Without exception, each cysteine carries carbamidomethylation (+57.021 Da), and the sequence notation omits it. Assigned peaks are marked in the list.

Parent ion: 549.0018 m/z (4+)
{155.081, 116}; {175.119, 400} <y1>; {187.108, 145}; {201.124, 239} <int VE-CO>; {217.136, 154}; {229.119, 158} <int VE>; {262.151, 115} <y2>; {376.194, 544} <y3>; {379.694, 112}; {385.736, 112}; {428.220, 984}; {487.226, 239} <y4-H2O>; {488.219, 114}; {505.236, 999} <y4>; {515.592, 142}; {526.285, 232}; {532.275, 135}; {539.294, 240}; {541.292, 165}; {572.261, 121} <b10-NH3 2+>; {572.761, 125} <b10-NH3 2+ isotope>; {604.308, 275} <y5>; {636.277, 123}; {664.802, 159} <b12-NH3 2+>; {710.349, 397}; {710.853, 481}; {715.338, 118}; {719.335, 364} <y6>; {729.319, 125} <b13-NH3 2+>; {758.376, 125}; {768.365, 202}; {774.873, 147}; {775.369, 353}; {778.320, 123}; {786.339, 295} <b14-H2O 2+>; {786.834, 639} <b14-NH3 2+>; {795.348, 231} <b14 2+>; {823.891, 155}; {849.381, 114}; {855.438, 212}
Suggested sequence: QASDKDDRPFQGEDVENSR
Est. probability: 90%
Modifications: none | Calculated mass: 2191.9730 Da | Bonds covered: 6 of 18 | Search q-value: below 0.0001 | Protein: Afadin (AFDN, P55196) | Position in protein: 179-197 | Residues whose order the peaks leave open: Q1-E13

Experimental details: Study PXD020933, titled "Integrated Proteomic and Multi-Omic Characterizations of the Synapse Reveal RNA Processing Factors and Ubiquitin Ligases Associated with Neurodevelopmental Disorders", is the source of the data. Organisms in this study: Homo sapiens and Mus musculus. Recorded for this sample: strain: hiPSC-derived induced neurons; material: induced neurons; time: 3 weeks; extract: postsynaptic density fraction. Proteins were digested with trypsin. Spectra from Q Exactive, fragmentation method HCD.